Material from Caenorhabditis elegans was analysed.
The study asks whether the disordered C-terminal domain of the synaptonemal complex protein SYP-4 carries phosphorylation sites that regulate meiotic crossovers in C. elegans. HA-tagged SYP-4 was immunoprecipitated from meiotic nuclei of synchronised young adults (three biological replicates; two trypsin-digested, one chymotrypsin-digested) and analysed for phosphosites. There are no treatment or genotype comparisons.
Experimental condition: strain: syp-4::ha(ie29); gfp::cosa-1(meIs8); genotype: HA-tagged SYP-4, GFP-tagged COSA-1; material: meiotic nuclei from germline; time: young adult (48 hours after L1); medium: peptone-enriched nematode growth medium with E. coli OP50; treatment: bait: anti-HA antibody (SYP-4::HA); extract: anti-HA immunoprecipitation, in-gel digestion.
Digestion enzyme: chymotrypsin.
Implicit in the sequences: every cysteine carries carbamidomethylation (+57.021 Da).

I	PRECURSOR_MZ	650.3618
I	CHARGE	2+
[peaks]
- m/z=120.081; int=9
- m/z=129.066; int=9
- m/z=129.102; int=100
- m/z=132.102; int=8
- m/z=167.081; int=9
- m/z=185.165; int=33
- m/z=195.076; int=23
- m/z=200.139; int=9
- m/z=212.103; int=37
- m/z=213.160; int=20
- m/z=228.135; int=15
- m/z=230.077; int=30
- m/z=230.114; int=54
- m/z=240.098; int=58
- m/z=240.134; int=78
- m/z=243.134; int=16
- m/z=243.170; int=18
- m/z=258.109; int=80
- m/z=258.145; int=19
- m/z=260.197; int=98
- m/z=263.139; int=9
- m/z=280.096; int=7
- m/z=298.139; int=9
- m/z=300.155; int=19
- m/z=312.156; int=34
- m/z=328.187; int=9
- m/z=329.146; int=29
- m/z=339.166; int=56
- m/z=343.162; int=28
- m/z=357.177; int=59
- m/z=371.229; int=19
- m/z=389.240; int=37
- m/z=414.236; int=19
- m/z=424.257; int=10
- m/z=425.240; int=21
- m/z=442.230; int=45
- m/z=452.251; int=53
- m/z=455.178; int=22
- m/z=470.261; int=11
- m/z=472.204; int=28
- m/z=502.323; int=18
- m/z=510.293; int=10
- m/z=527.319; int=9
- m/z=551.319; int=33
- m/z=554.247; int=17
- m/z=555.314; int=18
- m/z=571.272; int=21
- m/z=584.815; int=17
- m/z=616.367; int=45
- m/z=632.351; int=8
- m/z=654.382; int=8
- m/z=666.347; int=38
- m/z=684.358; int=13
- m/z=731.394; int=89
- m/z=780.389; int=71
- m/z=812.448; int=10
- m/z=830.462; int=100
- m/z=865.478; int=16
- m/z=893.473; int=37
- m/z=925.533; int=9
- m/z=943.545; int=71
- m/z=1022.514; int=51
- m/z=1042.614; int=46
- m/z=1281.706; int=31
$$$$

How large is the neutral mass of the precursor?
A neutral mass of 1298.709 Da follows from (m/z − 1.00728) × 2.

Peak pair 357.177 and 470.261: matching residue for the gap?
Between the peaks lies a gap of 113.084, matching leucine or isoleucine (L/I), for which the residue mass is 113.084.

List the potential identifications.
QEVLVDNLEKL - 0.99

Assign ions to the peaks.
132.102 -> y1 | 185.165 -> int(VL-CO) | 200.139 -> int(NL-CO) | 213.160 -> int(VL) | 228.135 -> int(NL) | 230.077 -> int(DN) | 230.114 -> a2 | 240.098 -> b2-H2O | 240.134 -> int(EK-H2O) | 243.134 -> int(LE) | 243.170 -> y2-NH3 | 258.109 -> b2 | 258.145 -> int(EK) | 260.197 -> y2 | 328.187 -> int(LVD) | 329.146 -> int(VDN) | 339.166 -> b3-H2O | 343.162 -> int(DNL) | 357.177 -> b3 | 371.229 -> y3-H2O | 389.240 -> y3 | 442.230 -> int(LVDN) | 452.251 -> b4-H2O | 470.261 -> b4 | 472.204 -> int(DNLE) | 502.323 -> y4 | 551.319 -> b5-H2O | 584.815 -> b10^2+ | 616.367 -> y5 | 666.347 -> b6-H2O | 684.358 -> b6 | 731.394 -> y6 | 780.389 -> b7-H2O | 812.448 -> y7-H2O | 830.462 -> y7 | 893.473 -> b8-H2O | 925.533 -> y8-H2O | 943.545 -> y8 | 1022.514 -> b9-H2O | 1042.614 -> y9